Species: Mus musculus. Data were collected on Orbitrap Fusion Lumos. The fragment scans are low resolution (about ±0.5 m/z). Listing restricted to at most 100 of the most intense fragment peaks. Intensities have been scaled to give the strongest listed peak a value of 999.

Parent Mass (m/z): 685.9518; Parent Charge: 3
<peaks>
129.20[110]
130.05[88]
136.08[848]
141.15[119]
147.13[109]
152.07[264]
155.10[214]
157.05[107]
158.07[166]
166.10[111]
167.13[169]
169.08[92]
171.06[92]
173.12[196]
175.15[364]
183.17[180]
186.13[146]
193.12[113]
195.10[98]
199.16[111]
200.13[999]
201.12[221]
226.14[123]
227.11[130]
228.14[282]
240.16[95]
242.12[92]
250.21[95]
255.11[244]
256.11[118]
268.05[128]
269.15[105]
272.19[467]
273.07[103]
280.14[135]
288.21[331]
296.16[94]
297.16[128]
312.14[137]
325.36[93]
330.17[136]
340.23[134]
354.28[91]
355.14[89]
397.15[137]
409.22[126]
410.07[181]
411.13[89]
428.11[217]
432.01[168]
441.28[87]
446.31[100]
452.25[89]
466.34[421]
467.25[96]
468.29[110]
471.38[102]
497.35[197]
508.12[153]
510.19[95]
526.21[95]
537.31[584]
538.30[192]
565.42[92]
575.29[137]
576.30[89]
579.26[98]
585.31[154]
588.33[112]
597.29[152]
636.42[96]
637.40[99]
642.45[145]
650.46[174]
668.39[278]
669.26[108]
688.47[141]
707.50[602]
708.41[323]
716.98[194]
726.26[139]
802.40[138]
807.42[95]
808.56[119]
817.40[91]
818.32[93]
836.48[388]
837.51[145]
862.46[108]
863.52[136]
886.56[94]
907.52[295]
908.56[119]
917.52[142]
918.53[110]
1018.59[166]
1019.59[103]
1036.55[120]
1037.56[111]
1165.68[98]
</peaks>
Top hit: NISLS(ph)S(ph)EEEAEGLAGHPR
Conf.: about even, 55%
Other candidates: NIS(ph)LSS(ph)EEEAEGLAGHPR (less likely, 30%); NIS(ph)LS(ph)SEEEAEGLAGHPR (less likely, 10%)
Localization is not certain.
Protein: Rab-like protein 6 (Rabl6, Q5U3K5)
Protein's organism: Mus musculus
Fragment annotation, taking the likeliest candidate:
mz,ion
200.13,a2
707.50,y7
537.31,y5
272.19,y2
466.34,y4
836.48,y8
175.15,y1
708.41,y7 M+1
907.52,y9
228.14,b2
497.35,b5-98
538.30,y5 M+1
650.46,y6
837.51,y8 M+1
297.16,b3-18
409.22,y3
1036.55,y10
908.56,y9 M+1
1165.68,y11
467.25,y4 M+1
526.21,b9-98^2